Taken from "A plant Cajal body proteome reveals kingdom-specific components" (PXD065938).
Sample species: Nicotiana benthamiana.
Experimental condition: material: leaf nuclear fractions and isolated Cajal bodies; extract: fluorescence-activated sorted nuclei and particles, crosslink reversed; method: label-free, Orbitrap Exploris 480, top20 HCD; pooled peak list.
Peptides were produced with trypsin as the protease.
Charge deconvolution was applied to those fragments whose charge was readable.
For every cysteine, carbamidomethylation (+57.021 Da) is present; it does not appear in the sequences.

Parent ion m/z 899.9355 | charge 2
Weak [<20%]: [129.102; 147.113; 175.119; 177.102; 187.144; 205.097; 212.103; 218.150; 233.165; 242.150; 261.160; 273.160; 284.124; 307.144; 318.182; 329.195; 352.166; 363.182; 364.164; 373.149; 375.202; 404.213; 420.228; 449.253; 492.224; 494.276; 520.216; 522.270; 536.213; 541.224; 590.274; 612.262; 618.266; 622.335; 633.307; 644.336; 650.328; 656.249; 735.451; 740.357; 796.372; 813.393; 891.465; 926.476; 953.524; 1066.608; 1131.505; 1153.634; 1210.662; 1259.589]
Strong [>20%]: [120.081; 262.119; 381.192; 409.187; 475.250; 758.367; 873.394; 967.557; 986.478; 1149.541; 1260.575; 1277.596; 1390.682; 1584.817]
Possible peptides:
#1 GFGFIQYLDPADAGEAK (0.99)
Modified residues: none; Formula: C83H119N19O26; Monoisotopic mass: 1797.8574 Da; Matched intensity: 79%; Bonds covered: 13 of 16; Observed mass: 1797.856 Da; Stretches of unproven order: G1-F2, P10-A11, G14-E15
Fragment matches: 120.081: imm F | 129.102: y1-H2O+ | 147.113: y1+ | 177.102: a2+ | 205.097: b2+ | 218.150: y2+ | 233.165: internal FI-CO | 242.150: internal IQ | 261.160: internal FI | 262.119: b3+ | 284.124: internal DPA | 318.182: internal GFI | 352.166: internal FGF | 381.192: a4+ | 404.213: y4+ | 409.187: b4+ | 475.250: y5+ | 494.276: a5+ | 522.270: b5+ | 541.224: internal PADAGE | 590.274: y6+ | 622.335: a6+ | 633.307: b6-NH3+ | 650.328: b6+ | 740.357: y8-H2O+ | 758.367: y8+ | 796.372: b7-NH3+ | 813.393: b7+ | 873.394: y9+ | 926.476: b8+ | 986.478: y10+ | 1149.541: y11+ | 1259.589: y12-H2O+ | 1260.575: y12-NH3+ | 1277.596: y12+ | 1390.682: y13+